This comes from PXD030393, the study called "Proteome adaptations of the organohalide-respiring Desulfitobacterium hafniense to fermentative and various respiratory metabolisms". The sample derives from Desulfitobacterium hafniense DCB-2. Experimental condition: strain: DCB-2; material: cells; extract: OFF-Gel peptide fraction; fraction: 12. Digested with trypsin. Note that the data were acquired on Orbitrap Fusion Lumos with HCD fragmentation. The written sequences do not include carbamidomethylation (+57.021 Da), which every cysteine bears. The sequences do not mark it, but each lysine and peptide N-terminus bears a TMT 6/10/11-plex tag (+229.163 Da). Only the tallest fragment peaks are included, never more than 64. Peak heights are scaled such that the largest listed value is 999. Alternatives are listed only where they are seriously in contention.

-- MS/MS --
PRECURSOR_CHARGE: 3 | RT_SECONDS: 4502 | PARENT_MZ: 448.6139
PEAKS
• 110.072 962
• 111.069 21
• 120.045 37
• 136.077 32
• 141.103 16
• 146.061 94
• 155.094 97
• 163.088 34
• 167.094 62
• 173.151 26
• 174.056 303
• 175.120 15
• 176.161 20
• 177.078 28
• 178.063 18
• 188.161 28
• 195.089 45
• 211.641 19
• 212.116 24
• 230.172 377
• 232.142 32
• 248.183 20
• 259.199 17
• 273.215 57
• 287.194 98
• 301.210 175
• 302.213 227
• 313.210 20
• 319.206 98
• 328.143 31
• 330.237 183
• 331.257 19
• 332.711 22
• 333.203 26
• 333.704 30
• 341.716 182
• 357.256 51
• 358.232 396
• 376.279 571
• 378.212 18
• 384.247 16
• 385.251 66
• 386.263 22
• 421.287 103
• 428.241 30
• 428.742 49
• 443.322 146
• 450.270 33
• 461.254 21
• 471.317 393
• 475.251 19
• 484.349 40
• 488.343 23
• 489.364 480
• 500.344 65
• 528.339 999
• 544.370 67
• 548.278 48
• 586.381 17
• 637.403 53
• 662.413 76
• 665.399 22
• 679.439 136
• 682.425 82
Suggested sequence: GALGHW[+3.9949]IK
Match probability: 85%
Close rivals: GALGHW[+3.9949]LK (5%)
Modified residues: oxidation to kynurenine on W6 | Molecular formula: C57[13C]8H104N14[15N]2O14 | Bonds covered: 7 of 7 | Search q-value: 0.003 | Order taken from the database: none
Ion assignments for the first candidate:
immonium H	110.072
int GH-28	167.094
int GH	195.089
intact tag	230.172
a1	259.199
b1	287.194
int HW[+3.9949]	328.143
a2	330.237
b5^2+	333.203
b2	358.232
y1	376.279
b6^2+	428.241
a3	443.322
b3	471.317
y2	489.364
a4	500.344
b4	528.339
a5	637.403
y3-17	662.413
b5	665.399
y3	679.439